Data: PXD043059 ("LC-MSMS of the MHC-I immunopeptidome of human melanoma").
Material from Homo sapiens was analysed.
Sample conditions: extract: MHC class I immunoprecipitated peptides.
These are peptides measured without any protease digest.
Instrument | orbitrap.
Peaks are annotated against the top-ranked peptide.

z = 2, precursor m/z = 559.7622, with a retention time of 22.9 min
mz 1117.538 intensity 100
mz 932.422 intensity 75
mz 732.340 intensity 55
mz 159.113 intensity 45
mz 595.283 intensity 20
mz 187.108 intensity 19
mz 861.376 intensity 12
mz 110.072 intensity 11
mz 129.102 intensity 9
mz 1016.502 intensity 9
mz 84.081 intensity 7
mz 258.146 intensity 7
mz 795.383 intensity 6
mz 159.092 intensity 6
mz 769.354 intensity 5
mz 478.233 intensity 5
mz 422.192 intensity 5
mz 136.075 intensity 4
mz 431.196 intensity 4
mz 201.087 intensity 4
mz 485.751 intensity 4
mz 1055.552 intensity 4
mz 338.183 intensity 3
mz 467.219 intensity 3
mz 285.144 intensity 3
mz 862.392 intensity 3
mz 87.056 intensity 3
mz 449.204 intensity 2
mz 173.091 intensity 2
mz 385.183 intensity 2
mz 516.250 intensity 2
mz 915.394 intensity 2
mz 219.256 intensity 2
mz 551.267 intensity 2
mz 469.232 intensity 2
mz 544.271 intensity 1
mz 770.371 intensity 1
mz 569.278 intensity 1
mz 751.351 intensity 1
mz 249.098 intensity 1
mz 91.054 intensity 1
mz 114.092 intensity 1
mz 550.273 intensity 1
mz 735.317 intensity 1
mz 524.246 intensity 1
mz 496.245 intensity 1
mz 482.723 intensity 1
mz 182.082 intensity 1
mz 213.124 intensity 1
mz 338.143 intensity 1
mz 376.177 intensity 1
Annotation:
y(1)+ 182.082
y(2)+ 338.183
y(3)+ 467.219
y(4)+ 595.283
y(5)+ 732.340
y(6)+ 861.376
y(6)++ 431.196
y(7)+ 932.422
y(8)++ 516.250
b(2)+ 187.108
b(3)+ 258.146
b(5)+ 524.246
b(8)++ 469.232
y(6)-H2O++ 422.192
y(7)-NH3+ 915.394
a(2)+ 159.113
int. AE-CO 173.091
int. AE 201.087
int. AEH 338.143
int. HQER 551.267
H immonium 110.072
Y immonium 136.075
Proposed sequence: SVAEHQERY, probability 0.90
Modifications: none; Elemental formula: C47H71N15O17; Calculated monoisotopic mass: 1117.5152 Da; Intensity explained: 60%; Neutral mass: 1117.510 Da; Stretches of unproven order: none